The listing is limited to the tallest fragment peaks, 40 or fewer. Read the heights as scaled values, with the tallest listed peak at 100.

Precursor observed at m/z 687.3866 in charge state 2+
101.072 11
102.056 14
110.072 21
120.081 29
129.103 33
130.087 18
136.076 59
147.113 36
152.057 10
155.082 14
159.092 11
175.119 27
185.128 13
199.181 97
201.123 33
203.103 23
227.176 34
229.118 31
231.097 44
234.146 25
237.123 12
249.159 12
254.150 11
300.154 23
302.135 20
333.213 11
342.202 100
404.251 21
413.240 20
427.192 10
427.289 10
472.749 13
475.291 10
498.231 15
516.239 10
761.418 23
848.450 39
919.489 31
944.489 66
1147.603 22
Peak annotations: y_1 (147.11); y_2 (234.15); y_3 (333.21); y_4 (404.25); y_5 (475.29); y_9 (761.42); y_10 (848.45); y_11 (919.49); y_13 (1147.60); b_2 (227.18); b_3 (342.20); y_1-H2O (129.10); y_1-NH3 (130.09); a_2 (199.18); LA internal (185.13); ID-CO internal (201.12); ID internal (229.12); DLA internal (300.15); IDLA internal (413.24)
Best match: LIDLASGGTAAAVSK - 99%
Mods: none | Formula: C59H104N16O21 | Calculated monoisotopic mass: 1372.7562 Da | Error: +1.8 ppm | Backbone bonds with an ion: 10 of 14 | Neutral mass: 1372.759 Da | Specificity: one end was not made by the enzyme

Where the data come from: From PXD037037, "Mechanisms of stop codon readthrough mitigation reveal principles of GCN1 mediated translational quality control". Species listed for the study: Caenorhabditis elegans and Homo sapiens. Protease for the digest: trypsin. Precursors were fragmented using HCD; instrument: Q Exactive HF.